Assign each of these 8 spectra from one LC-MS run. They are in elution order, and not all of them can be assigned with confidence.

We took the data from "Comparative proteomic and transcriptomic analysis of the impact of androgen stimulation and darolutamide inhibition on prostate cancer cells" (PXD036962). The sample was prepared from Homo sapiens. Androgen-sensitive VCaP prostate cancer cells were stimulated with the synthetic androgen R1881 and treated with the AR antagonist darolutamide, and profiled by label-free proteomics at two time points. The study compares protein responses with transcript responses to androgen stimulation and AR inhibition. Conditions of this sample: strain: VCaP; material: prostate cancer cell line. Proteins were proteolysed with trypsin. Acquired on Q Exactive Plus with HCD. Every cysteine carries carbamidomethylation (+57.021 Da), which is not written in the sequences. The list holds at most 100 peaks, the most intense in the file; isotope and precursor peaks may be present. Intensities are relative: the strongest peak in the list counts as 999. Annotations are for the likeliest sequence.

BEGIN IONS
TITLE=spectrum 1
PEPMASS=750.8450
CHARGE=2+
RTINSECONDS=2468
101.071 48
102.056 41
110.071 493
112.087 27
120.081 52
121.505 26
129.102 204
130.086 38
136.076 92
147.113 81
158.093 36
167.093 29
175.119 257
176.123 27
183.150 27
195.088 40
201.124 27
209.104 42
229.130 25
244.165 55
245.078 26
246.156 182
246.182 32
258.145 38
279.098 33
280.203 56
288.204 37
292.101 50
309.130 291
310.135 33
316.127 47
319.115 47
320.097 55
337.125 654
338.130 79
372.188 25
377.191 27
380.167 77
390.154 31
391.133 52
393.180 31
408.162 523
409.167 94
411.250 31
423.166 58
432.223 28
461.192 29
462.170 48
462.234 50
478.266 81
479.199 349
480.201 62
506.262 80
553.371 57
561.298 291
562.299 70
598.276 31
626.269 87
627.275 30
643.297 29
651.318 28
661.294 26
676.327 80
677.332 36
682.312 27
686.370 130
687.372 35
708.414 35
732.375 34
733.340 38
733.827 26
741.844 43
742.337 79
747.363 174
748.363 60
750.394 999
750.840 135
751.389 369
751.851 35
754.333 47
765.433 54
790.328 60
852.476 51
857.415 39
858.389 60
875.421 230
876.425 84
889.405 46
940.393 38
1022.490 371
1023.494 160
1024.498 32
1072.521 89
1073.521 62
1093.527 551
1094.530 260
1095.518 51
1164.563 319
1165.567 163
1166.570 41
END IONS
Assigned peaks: 175.119 [y1 +R]; 246.156 [y2 +A]; 462.234 [y4 +SE]; 561.298 [y5 +V]; 676.327 [y6 +D]; 747.363 [y7 +A]; 875.421 [y8 +Q]; 1022.490 [y9 +F]; 1093.527 [y10 +A]; 1164.563 [y11 +A]; 651.318 [y12 2+ +H]; 337.125 [b3 +(+27.99)-GNH]; 408.162 [b4 +A]; 479.199 [b5 +A]; 626.269 [b6 +F]; 754.333 [b7 +Q]; 940.393 [b9 +AD]; 158.093 [y1-NH3]; 229.130 [y2-NH3]; 857.415 [y8-H2O]; 858.389 [y8-NH3]; 319.115 [b3-H2O]; 320.097 [b3-NH3]; 390.154 [b4-H2O]; 391.133 [b4-NH3]; 461.192 [b5-H2O]; 462.170 [b5-NH3]; 309.130 [a3]; 380.167 [a4]; 598.276 [a6]; 741.844 [precursor-H2O 2+]; 742.337 [precursor-NH3 2+]; 750.840 [precursor 2+]; 209.104 [internal HA]; 101.071 [imm. Q]; 102.056 [imm. E]; 110.071 [imm. H]; 112.087 [imm. R-NH3]; 120.081 [imm. F]; 176.123 [y1 iso1]; 310.135 [a3 iso1]; 338.130 [b3 iso1]; 409.167 [b4 iso1]; 480.201 [b5 iso1]; 562.299 [y5 iso1]; 627.275 [b6 iso1]; 677.332 [y6 iso1]; 748.363 [y7 iso1]; 876.425 [y8 iso1]; 1023.494 [y9 iso1]; 1024.498 [y9 iso2]; 1094.530 [y10 iso1]; 1165.567 [y11 iso1]; 1166.570 [y11 iso2]
Candidates, best first:
#1 (+27.99)-GNHAAFQADVSEAR, probability 0.85
Mods: formylation on the N-terminus
Calculated monoisotopic mass: 1499.6753 Da
Error: +0.1 ppm

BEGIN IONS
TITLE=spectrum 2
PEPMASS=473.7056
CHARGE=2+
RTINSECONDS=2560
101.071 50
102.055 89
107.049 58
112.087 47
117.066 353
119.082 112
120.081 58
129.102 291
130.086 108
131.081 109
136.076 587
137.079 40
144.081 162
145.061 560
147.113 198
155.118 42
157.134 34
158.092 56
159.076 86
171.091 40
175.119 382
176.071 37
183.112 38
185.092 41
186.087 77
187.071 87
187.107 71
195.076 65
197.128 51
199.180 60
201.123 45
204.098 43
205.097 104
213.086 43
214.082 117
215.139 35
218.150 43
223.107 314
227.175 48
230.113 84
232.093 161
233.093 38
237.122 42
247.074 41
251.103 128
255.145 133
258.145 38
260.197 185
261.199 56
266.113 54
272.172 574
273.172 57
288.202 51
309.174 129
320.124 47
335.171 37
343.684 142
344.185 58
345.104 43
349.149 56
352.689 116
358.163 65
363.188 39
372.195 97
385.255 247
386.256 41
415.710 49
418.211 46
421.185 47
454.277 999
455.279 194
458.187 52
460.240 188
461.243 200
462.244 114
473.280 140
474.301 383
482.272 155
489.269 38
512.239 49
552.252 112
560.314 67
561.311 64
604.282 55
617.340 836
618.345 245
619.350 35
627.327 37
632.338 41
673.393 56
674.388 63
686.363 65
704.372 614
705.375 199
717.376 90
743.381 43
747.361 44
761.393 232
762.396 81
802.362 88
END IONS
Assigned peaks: 175.119 [y1 +R]; 272.172 [y2 +P]; 385.255 [y3 +L]; 552.252 [y4 +S(+79.97)]; 358.163 [y5 2+ +Y]; 145.061 [b2 +SG]; 232.093 [b3 +S]; 158.092 [y1-NH3]; 255.145 [y2-NH3]; 454.277 [y4-H3PO4]; 617.340 [y5-H3PO4]; 309.174 [y5-H3PO4 2+]; 704.372 [y6-H3PO4]; 352.689 [y6-H3PO4 2+]; 761.393 [y7-H3PO4]; 421.185 [y7-H2O 2+]; 214.082 [b3-H2O]; 117.066 [a2]; 204.098 [a3]; 223.107 [internal SY-CO]; 233.093 [internal SY-H2O]; 251.103 [internal SY]; 112.087 [imm. R-NH3]; 136.076 [imm. Y]; 137.079 [imm. Y iso1]; 386.256 [y3 iso1]; 455.279 [y4-H3PO4 iso1]; 618.345 [y5-H3PO4 iso1]; 619.350 [y5-H3PO4 iso2]; 705.375 [y6-H3PO4 iso1]; 762.396 [y7-H3PO4 iso1]
Candidates, best first:
#1 SGSYS(+79.97)LPR, probability 0.99
Mods: phosphorylation on S5
Calculated monoisotopic mass: 945.3957 Da
Error: +1.0 ppm

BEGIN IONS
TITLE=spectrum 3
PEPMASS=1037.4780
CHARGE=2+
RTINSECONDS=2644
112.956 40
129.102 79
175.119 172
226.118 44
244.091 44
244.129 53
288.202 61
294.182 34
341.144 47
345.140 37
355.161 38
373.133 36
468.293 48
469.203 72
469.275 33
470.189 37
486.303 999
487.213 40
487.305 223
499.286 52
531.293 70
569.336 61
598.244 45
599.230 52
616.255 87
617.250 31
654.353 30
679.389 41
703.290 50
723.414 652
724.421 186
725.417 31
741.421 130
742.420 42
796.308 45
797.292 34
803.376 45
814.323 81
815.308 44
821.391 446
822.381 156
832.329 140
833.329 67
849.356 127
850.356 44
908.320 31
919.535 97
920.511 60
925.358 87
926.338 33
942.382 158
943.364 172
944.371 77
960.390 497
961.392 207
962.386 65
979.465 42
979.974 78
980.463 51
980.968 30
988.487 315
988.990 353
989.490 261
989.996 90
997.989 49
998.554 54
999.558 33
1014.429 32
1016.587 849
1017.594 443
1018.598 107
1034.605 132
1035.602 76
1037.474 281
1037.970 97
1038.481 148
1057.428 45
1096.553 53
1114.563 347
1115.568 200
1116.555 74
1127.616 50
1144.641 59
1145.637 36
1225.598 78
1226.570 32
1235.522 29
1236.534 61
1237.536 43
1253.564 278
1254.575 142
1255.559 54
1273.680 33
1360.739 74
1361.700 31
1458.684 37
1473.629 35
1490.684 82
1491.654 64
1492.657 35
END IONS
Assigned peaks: 175.119 [y1 +R]; 288.202 [y2 +L]; 486.303 [y4 +PT]; 821.391 [y7 +PGT(+79.97)]; 1114.563 [y10 +PPV]; 1458.684 [y13 +SEQ]; 244.129 [b2 +KD]; 487.213 [b4 +NE]; 616.255 [b5 +E]; 703.290 [b6 +S]; 832.329 [b7 +E]; 960.390 [b8 +Q]; 1253.564 [b11 +PPV]; 468.293 [y4-H2O]; 469.275 [y4-NH3]; 569.336 [y5-H3PO4]; 723.414 [y7-H3PO4]; 803.376 [y7-H2O]; 919.535 [y9-H3PO4]; 1016.587 [y10-H3PO4]; 1096.553 [y10-H2O]; 1144.641 [y11-H3PO4]; 1225.598 [y11-NH3]; 1273.680 [y12-H3PO4]; 226.118 [b2-H2O]; 341.144 [b3-NH3]; 469.203 [b4-H2O]; 470.189 [b4-NH3]; 598.244 [b5-H2O]; 599.230 [b5-NH3]; 814.323 [b7-H2O]; 815.308 [b7-NH3]; 942.382 [b8-H2O]; 943.364 [b8-NH3]; 1236.534 [b11-NH3]; 1490.684 [b14-H3PO4]; 988.487 [precursor-H3PO4 2+]; 1037.474 [precursor 2+]; 244.091 [internal NE]; 294.182 [internal PPV]; 345.140 [internal SEQ]; 355.161 [internal EQP]; 373.133 [internal NEE]; 487.305 [y4 iso1]; 724.421 [y7-H3PO4 iso1]; 833.329 [b7 iso1]; 944.371 [b8-NH3 iso1]; 961.392 [b8 iso1]; 988.990 [precursor-H3PO4 2+ iso1]; 989.490 [precursor-H3PO4 2+ iso2]; 989.996 [precursor-H3PO4 2+ iso3]; 1017.594 [y10-H3PO4 iso1]; 1018.598 [y10-H3PO4 iso2]; 1037.970 [precursor 2+ iso1]; 1115.568 [y10 iso1]; 1145.637 [y11-H3PO4 iso1]; 1237.536 [b11-NH3 iso1]; 1254.575 [b11 iso1]
Candidates, best first:
#1 KDNEESEQPPVPGT(+79.97)PTLR, probability 0.99
Mods: phosphorylation on T14
Calculated monoisotopic mass: 2072.9416 Da
Error: -0.1 ppm

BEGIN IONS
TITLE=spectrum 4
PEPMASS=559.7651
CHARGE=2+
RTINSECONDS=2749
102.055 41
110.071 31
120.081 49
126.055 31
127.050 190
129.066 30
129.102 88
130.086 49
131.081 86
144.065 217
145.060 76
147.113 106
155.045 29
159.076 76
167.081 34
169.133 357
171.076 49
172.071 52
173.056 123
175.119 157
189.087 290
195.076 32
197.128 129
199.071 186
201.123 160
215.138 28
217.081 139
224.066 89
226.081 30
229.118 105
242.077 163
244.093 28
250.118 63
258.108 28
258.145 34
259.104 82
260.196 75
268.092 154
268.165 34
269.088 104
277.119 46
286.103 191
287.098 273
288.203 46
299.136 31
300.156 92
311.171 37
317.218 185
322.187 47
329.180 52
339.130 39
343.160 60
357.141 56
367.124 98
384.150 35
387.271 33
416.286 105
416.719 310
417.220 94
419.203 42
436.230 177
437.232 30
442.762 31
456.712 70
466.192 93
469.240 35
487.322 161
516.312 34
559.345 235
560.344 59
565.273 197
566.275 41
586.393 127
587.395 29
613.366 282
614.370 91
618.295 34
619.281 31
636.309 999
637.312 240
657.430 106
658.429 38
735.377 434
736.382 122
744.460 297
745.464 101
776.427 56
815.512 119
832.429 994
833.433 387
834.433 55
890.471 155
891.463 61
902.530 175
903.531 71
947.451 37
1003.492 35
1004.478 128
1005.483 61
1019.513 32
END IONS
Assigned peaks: 175.119 [y1 +R]; 322.187 [y2 +F]; 436.230 [y3 +N]; 565.273 [y4 +E]; 636.309 [y5 +A]; 735.377 [y6 +V]; 832.429 [y7 +P]; 416.719 [y7 2+]; 947.451 [y8 +N(+0.98)]; 1004.478 [y9 +G]; 172.071 [b2 +NG]; 287.098 [b3 +N(+0.98)]; 384.150 [b4 +P]; 419.203 [y3-NH3]; 618.295 [y5-H2O]; 619.281 [y5-NH3]; 155.045 [b2-NH3]; 269.088 [b3-H2O]; 367.124 [b4-NH3]; 466.192 [b5-NH3]; 259.104 [a3]; 145.060 [internal GN(+0.98)-CO]; 169.133 [internal PV-CO]; 173.056 [internal GN(+0.98)]; 197.128 [internal PV]; 226.081 [internal EN-H2O]; 244.093 [internal EN]; 268.165 [internal PVA]; 300.156 [internal VAE]; 102.055 [imm. E]; 120.081 [imm. F]; 417.220 [y7 2+ iso1]; 437.232 [y3 iso1]; 566.275 [y4 iso1]; 637.312 [y5 iso1]; 736.382 [y6 iso1]; 833.433 [y7 iso1]; 834.433 [y7 iso2]; 1005.483 [y9 iso1]
Candidates, best first:
#1 NGN(+0.98)PVAENFR, probability 0.70
#2 N(+0.98)GNPVAENFR, probability 0.30
The doubt is over which residue is modified.

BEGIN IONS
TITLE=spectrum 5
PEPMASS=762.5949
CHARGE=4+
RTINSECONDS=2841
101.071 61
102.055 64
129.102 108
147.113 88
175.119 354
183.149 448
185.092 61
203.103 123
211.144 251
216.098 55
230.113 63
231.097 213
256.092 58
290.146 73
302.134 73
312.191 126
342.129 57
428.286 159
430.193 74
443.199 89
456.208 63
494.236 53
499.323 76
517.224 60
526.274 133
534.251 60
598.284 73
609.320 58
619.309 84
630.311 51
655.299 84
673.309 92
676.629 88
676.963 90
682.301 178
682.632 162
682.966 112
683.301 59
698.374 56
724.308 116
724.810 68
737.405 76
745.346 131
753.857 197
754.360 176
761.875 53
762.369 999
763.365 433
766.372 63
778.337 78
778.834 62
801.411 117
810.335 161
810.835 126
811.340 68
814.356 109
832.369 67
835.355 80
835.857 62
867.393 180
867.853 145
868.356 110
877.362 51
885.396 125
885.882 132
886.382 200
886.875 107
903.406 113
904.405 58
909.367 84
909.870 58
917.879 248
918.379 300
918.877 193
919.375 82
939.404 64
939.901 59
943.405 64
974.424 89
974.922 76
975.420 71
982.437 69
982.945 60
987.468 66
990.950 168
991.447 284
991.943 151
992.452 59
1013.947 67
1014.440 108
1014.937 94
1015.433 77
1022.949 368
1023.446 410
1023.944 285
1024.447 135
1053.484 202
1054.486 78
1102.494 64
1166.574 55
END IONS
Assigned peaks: 175.119 [y1 +R]; 290.146 [y2 +D]; 526.274 [y4 +HV]; 673.309 [y5 +M(+15.99)]; 801.411 [y6 +K]; 987.468 [y8 +AD]; 494.236 [y8 2+]; 1102.494 [y9 +D]; 724.308 [y12 2+ +TED]; 810.335 [y14 2+ +GD]; 917.879 [y16 2+ +TN]; 974.424 [y17 2+ +L]; 1022.949 [y18 2+ +P]; 682.301 [y18 3+]; 982.437 [y27 3+]; 231.097 [b2 +TE]; 302.134 [b3 +A]; 430.193 [b4 +Q]; 517.224 [b5 +S]; 630.311 [b6 +L]; 832.369 [b8 +DS]; 903.406 [b9 +A]; 655.299 [y5-H2O]; 737.405 [y6-CH4SO]; 778.337 [y14-CH4SO 2+]; 885.882 [y16-CH4SO 2+]; 909.367 [y16-NH3 2+]; 990.950 [y18-CH4SO 2+]; 1013.947 [y18-H2O 2+]; 1014.440 [y18-NH3 2+]; 814.356 [b8-H2O]; 885.396 [b9-H2O]; 886.382 [b9-NH3]; 203.103 [a2]; 183.149 [internal PL-CO]; 211.144 [internal PL]; 216.098 [internal QS]; 312.191 [internal PLT]; 598.284 [internal PLTNGD]; 101.071 [imm. Q]; 102.055 [imm. E]; 682.632 [y18 3+ iso1]; 682.966 [y18 3+ iso2]; 683.301 [y18 3+ iso3]; 724.810 [y12 2+ iso1]; 778.834 [y14-CH4SO 2+ iso1]; 810.835 [y14 2+ iso1]; 811.340 [y14 2+ iso2]; 904.405 [b9 iso1]; 909.870 [y16-NH3 2+ iso1]; 918.379 [y16 2+ iso1]; 918.877 [y16 2+ iso2]; 919.375 [y16 2+ iso3]; 974.922 [y17 2+ iso1]; 975.420 [y17 2+ iso2]; 991.447 [y18-CH4SO 2+ iso1]; 991.943 [y18-CH4SO 2+ iso2]; 992.452 [y18-CH4SO 2+ iso3]; 1014.937 [y18-NH3 2+ iso1]; 1015.433 [y18-NH3 2+ iso2]; 1023.446 [y18 2+ iso1]; 1023.944 [y18 2+ iso2]; 1024.447 [y18 2+ iso3]
Candidates, best first:
#1 TEAQSLDSAVPLTNGDTEDDADKM(+15.99)HVDR picked at isotope +1, probability 0.99
Mods: oxidation on M24
Calculated monoisotopic mass: 3045.3469 Da

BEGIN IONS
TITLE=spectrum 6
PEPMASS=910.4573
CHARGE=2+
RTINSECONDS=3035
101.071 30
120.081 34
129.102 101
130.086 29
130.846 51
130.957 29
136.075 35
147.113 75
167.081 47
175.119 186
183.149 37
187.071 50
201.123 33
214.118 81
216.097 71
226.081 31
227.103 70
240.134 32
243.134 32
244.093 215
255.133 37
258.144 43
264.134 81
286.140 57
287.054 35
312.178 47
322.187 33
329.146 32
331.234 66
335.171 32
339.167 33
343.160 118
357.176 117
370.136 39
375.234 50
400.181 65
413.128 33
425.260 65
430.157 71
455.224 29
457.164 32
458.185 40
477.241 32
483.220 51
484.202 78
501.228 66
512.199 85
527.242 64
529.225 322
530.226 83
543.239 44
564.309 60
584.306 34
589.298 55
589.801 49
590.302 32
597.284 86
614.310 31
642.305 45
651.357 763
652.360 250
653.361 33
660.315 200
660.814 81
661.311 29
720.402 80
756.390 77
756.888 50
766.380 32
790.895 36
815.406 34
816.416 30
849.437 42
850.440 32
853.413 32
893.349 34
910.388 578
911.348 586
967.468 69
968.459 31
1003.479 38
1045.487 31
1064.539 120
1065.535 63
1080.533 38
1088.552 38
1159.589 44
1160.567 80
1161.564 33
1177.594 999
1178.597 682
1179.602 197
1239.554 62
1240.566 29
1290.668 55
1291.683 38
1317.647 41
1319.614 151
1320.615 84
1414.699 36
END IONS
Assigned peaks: 175.119 [y1 +R]; 312.178 [y2 +H]; 425.260 [y3 +I]; 651.357 [y5 +PE]; 766.380 [y6 +D]; 853.413 [y7 +S]; 967.468 [y8 +N]; 1080.533 [y9 +L]; 1177.594 [y10 +P]; 589.298 [y10 2+]; 1290.668 [y11 +I]; 187.071 [b2 +AD]; 286.140 [b3 +V]; 400.181 [b4 +N]; 529.225 [b5 +E]; 642.305 [b6 +I]; 1159.589 [y10-H2O]; 1160.567 [y10-NH3]; 512.199 [b5-NH3]; 258.144 [a3]; 501.228 [a5]; 614.310 [a6]; 214.118 [internal VN]; 216.097 [internal NE-CO]; 226.081 [internal NE-H2O]; 227.103 [internal PE]; 243.134 [internal EI]; 244.093 [internal NE]; 329.146 [internal DVN]; 339.167 [internal NEI-H2O]; 343.160 [internal VNE]; 357.176 [internal NEI]; 458.185 [internal DVNE]; 477.241 [internal PEIH]; 527.242 [internal PLNSD]; 530.226 [b5 iso1]; 589.801 [y10 2+ iso1]; 590.302 [y10 2+ iso2]; 652.360 [y5 iso1]; 653.361 [y5 iso2]; 1161.564 [y10-NH3 iso1]; 1178.597 [y10 iso1]; 1179.602 [y10 iso2]
Candidates, best first:
#1 ADVNEIPLNSDPEIHR picked at isotope +1, probability 0.99
Mods: none
Calculated monoisotopic mass: 1817.8908 Da

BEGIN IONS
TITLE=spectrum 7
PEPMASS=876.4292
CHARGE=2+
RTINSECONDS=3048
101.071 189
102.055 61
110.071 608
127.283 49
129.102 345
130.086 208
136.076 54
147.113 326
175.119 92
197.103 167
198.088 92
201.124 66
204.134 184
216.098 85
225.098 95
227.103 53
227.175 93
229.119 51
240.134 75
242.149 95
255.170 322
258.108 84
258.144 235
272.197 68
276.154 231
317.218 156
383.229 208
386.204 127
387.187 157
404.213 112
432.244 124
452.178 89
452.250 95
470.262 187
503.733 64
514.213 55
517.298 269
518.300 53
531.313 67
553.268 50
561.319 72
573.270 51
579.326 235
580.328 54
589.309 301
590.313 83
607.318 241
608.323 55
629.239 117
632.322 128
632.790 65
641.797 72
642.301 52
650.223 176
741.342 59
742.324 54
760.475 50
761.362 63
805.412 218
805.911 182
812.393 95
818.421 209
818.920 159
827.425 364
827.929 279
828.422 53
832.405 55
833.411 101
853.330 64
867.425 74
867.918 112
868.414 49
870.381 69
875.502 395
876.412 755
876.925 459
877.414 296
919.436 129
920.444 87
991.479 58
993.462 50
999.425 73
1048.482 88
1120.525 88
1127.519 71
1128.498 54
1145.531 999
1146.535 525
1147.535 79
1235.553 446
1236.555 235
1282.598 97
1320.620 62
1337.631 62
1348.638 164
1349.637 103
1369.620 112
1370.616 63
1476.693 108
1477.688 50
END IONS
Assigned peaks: 147.113 [y1 +K]; 276.154 [y2 +E]; 404.213 [y3 +Q]; 517.298 [y4 +L]; 632.322 [y5 +D]; 761.362 [y6 +E]; 832.405 [y7 +A]; 919.436 [y8 +S]; 1048.482 [y9 +E]; 1145.531 [y10 +P]; 573.270 [y10 2+]; 1282.598 [y11 +H]; 641.797 [y11 2+]; 1369.620 [y12 +S]; 255.170 [b2 +(+27.99)-LI]; 383.229 [b3 +Q]; 470.262 [b4 +S]; 607.318 [b5 +H]; 833.411 [b7 +PE]; 991.479 [b9 +SA]; 1120.525 [b10 +E]; 1235.553 [b11 +D]; 1348.638 [b12 +L]; 1476.693 [b13 +Q]; 129.102 [y1-H2O]; 130.086 [y1-NH3]; 258.144 [y2-H2O]; 386.204 [y3-H2O]; 387.187 [y3-NH3]; 1127.519 [y10-H2O]; 1128.498 [y10-NH3]; 632.790 [y11-H2O 2+]; 452.250 [b4-H2O]; 589.309 [b5-H2O]; 227.175 [a2]; 579.326 [a5]; 867.425 [precursor-H2O 2+]; 867.918 [precursor-NH3 2+]; 197.103 [internal SH-CO]; 198.088 [internal QS-H2O]; 201.124 [internal DL-CO]; 216.098 [internal QS]; 225.098 [internal SH]; 227.103 [internal PE]; 229.119 [internal DL]; 242.149 [internal IQ]; 258.108 [internal QE]; 514.213 [internal PESAE]; 629.239 [internal PESAED]; 101.071 [imm. Q]; 102.055 [imm. E]; 110.071 [imm. H]; 518.300 [y4 iso1]; 580.328 [a5 iso1]; 590.313 [b5-H2O iso1]; 608.323 [b5 iso1]; 642.301 [y11 2+ iso1]; 868.414 [precursor-NH3 2+ iso1]; 920.444 [y8 iso1]; 1146.535 [y10 iso1]; 1147.535 [y10 iso2]; 1236.555 [b11 iso1]; 1349.637 [b12 iso1]; 1370.616 [y12 iso1]; 1477.688 [b13 iso1]
Candidates, best first:
#1 (+27.99)-LIQSHPESAEDLQEK, probability 0.90
Mods: formylation on the N-terminus
Calculated monoisotopic mass: 1750.8374 Da
Error: +3.7 ppm

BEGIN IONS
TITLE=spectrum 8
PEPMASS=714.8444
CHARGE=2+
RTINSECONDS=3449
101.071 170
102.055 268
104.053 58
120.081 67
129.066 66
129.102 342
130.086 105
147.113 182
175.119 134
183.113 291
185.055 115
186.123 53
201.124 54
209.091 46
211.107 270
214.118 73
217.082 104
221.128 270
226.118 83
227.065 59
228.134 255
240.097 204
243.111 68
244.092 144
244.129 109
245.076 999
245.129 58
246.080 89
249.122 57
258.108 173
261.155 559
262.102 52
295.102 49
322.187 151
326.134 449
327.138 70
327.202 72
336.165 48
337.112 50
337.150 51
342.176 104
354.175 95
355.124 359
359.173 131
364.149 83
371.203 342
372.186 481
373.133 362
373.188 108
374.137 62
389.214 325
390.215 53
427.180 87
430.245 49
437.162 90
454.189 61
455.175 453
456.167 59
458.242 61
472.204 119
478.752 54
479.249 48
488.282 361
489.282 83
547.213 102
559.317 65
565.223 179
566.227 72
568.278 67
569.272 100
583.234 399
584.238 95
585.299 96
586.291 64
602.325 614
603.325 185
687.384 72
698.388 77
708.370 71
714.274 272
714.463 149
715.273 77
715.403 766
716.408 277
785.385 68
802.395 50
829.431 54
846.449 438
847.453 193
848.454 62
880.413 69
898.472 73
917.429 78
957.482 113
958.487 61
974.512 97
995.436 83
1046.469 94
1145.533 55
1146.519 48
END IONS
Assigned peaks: 147.113 [y1 +K]; 261.155 [y2 +N]; 389.214 [y3 +Q]; 488.282 [y4 +V]; 602.325 [y5 +N]; 846.449 [y7 +ML]; 974.512 [y8 +Q]; 326.134 [b3 +EVD(-18.01)]; 455.175 [b4 +E]; 583.234 [b5 +Q]; 129.102 [y1-H2O]; 130.086 [y1-NH3]; 244.129 [y2-NH3]; 371.203 [y3-H2O]; 372.186 [y3-NH3]; 585.299 [y5-NH3]; 698.388 [y6-NH3]; 957.482 [y8-NH3]; 211.107 [b2-H2O]; 437.162 [b4-H2O]; 565.223 [b5-H2O]; 102.055 [a1]; 201.124 [a2]; 427.180 [a4]; 186.123 [internal NV-CO]; 214.118 [internal NV]; 227.065 [internal D(-18.01)E]; 228.134 [internal LN]; 240.097 [internal EQ-H2O]; 243.111 [internal QN]; 245.129 [internal ML]; 258.108 [internal EQ]; 327.202 [internal LNV]; 337.112 [internal D(-18.01)EQ-H2O]; 342.176 [internal NVQ]; 355.124 [internal D(-18.01)EQ]; 359.173 [internal MLN]; 373.188 [internal QML]; 454.189 [internal VD(-18.01)EQ]; 458.242 [internal MLNV]; 101.071 [imm. Q]; 104.053 [imm. M]; 327.138 [b3 iso1]; 390.215 [y3 iso1]; 489.282 [y4 iso1]; 566.227 [b5-H2O iso1]; 584.238 [b5 iso1]; 603.325 [y5 iso1]; 847.453 [y7 iso1]; 848.454 [y7 iso2]; 958.487 [y8-NH3 iso1]
Candidates, best first:
#1 EVD(-18.01)EQMLNVQNK, probability 0.60
#2 EVDE(-18.01)QMLNVQNK, probability 0.25
The doubt is over which residue is modified.